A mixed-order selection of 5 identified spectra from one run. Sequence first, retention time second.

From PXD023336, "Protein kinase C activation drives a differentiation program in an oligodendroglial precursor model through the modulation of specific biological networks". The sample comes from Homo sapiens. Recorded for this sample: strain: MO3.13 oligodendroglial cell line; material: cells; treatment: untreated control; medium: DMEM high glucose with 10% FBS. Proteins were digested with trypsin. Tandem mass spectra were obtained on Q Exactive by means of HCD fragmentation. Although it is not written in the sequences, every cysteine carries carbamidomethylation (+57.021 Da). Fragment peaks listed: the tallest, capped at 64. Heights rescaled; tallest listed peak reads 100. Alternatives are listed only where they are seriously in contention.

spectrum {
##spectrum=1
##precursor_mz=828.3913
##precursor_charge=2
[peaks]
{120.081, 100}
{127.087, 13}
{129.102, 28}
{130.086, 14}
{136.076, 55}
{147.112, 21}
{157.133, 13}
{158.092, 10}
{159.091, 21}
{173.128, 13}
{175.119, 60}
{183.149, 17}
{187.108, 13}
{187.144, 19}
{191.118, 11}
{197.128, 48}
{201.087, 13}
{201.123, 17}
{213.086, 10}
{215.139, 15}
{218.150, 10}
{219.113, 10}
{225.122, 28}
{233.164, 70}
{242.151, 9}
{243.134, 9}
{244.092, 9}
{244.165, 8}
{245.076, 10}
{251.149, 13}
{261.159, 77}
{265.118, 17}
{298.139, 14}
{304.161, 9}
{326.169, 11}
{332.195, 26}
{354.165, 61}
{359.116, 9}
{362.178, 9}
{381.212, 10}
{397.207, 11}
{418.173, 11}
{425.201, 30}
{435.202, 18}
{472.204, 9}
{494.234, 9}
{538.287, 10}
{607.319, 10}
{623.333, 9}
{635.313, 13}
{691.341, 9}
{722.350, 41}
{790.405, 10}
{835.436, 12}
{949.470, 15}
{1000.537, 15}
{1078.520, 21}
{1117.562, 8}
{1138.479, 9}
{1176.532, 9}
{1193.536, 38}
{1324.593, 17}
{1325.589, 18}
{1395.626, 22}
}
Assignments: 175.119 -> y1; 304.161 -> y2; 435.202 -> y3; 635.313 -> y5; 722.350 -> y6; 835.436 -> y7; 949.470 -> y8; 1078.520 -> y9; 1193.536 -> y10; 1324.593 -> y11; 1395.626 -> y12; 261.159 -> b2; 332.195 -> b3; 158.092 -> y1-NH3; 418.173 -> y3-NH3; 1176.532 -> y10-NH3; 233.164 -> a2; 173.128 -> LS-CO internal; 191.118 -> FA-CO internal; 201.123 -> LS internal; 219.113 -> FA internal; 244.092 -> EN internal; 245.076 -> DE internal; 359.116 -> DEN internal; 472.204 -> DENL internal; 120.081 -> immonium F; 1325.589 -> y11 isotope
Potential peptides:
  IFAMDENLSSIMER (confidence 0.99)
tR = 102.3 min

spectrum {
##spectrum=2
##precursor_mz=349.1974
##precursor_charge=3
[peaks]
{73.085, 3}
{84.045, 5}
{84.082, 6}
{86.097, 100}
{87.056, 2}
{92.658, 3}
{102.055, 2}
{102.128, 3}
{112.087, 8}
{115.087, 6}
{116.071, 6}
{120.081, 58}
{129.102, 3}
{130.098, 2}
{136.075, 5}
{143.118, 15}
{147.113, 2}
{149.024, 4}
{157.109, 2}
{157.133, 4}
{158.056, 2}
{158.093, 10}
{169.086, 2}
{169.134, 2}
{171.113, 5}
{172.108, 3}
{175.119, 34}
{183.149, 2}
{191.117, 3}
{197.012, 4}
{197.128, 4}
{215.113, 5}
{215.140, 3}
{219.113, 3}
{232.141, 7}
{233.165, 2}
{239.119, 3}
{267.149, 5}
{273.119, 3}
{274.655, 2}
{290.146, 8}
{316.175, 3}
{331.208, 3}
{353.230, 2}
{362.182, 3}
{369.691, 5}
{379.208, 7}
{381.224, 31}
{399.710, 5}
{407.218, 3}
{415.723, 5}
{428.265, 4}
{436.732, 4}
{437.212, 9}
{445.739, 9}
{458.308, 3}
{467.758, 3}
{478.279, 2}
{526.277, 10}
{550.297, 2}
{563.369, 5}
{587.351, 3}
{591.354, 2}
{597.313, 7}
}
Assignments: 175.119 -> y1; 290.146 -> y2; 437.212 -> y3; 219.113 -> y3++; 550.297 -> y4; 157.109 -> y1-H2O; 158.093 -> y1-NH3; 273.119 -> y2-NH3; 381.224 -> b3-H2O; 191.117 -> b3-H2O++; 478.279 -> b4-H2O; 591.354 -> b5-H2O; 102.055 -> a1; 215.140 -> a2; 84.045 -> immonium E-H2O; 86.097 -> immonium L/I; 112.087 -> immonium R-NH3; 120.081 -> immonium F
Potential peptides:
  ELRPLFDR (confidence 0.95)
tR = 46.4 min

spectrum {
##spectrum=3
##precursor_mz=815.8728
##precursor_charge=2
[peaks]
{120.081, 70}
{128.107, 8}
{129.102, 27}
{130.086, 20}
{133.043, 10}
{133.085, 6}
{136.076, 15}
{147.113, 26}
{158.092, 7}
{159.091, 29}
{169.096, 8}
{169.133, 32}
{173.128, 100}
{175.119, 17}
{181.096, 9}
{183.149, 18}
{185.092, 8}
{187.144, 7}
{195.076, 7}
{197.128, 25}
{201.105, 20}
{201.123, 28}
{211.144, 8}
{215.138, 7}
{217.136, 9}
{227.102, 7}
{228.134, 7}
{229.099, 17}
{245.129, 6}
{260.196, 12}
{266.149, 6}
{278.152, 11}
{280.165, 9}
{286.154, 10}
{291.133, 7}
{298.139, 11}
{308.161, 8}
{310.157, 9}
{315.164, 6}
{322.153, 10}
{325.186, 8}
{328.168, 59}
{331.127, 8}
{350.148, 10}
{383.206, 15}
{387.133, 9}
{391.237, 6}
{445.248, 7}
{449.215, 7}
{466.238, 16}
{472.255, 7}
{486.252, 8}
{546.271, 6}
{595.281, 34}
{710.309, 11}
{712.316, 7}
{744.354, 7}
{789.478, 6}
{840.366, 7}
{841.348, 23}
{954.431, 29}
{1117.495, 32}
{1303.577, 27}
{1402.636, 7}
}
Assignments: 175.119 -> y1; 466.238 -> y4; 595.281 -> y5; 710.309 -> y6; 841.348 -> y7; 954.431 -> y8; 1117.495 -> y9; 1303.577 -> y10; 1402.636 -> y11; 229.099 -> b2; 328.168 -> b3; 158.092 -> y1-NH3; 449.215 -> y4-NH3; 310.157 -> b3-H2O; 201.105 -> a2; 169.133 -> PV-CO internal; 197.128 -> PV internal; 217.136 -> IM-CO internal; 245.129 -> IM internal; 286.154 -> VW internal; 322.153 -> WY-CO internal; 350.148 -> WY internal; 383.206 -> PVW internal; 546.271 -> PVWY internal; 120.081 -> immonium F; 136.076 -> immonium Y; 159.091 -> immonium W
Potential peptides:
  MPVWYIMDEFGSR (confidence 0.99)
tR = 124.0 min

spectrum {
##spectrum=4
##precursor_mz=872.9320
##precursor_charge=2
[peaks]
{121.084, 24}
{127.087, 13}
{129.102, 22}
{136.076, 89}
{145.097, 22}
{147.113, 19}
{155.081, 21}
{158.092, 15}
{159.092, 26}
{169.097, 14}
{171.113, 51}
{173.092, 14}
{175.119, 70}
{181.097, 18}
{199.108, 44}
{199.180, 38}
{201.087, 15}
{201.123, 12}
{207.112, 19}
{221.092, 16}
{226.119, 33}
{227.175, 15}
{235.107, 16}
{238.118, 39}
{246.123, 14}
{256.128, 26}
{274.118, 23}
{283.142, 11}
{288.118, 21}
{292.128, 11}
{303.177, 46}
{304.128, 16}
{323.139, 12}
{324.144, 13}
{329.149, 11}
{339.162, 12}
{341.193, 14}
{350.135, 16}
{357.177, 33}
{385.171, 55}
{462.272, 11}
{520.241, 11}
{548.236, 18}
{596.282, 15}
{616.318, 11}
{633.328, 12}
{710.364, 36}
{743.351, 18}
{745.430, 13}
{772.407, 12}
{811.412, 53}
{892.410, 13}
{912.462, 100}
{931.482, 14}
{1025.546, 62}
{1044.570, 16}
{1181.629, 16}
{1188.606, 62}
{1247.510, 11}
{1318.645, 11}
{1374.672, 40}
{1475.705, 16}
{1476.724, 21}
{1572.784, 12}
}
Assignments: 175.119 -> y1; 710.364 -> y6; 811.412 -> y7; 912.462 -> y8; 1025.546 -> y9; 1188.606 -> y10; 1374.672 -> y12; 1572.784 -> y14; 173.092 -> b2; 158.092 -> y1-NH3; 155.081 -> b2-H2O; 145.097 -> a2; 238.118 -> PTG-H2O internal; 256.128 -> PTG internal; 274.118 -> GSF-H2O internal; 288.118 -> TGE internal; 292.128 -> GSF internal; 350.135 -> GEY internal; 385.171 -> PTGE internal; 548.236 -> PTGEY internal; 136.076 -> immonium Y
Potential peptides:
  TAPTGEYLTTGSFMIR (confidence 0.99)
tR = 87.5 min

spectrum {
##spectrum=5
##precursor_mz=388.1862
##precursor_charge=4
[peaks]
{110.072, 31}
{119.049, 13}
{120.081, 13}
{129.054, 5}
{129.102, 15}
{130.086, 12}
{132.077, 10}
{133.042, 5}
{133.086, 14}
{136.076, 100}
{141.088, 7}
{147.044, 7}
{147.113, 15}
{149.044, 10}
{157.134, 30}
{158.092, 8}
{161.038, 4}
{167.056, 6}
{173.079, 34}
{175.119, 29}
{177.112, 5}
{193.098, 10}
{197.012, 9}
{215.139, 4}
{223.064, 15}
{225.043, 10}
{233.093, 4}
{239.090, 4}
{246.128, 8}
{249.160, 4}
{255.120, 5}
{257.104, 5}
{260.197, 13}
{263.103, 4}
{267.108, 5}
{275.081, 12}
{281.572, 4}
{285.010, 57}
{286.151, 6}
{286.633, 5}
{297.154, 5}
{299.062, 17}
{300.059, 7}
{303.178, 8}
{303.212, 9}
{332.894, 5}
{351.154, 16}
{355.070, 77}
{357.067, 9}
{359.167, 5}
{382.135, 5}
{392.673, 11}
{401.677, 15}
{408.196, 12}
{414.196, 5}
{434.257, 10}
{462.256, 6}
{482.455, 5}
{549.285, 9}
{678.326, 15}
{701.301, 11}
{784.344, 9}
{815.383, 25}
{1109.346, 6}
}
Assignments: 175.119 -> y1; 303.212 -> y2; 434.257 -> y3; 549.285 -> y4; 678.326 -> y5; 815.383 -> y6; 408.196 -> y6++; 158.092 -> y1-NH3; 157.134 -> a2; 382.135 -> HED internal; 110.072 -> immonium H; 133.042 -> immonium C(cam); 136.076 -> immonium Y
Potential peptides:
  ALYNCIHEDMKR (confidence 0.99)
tR = 32.7 min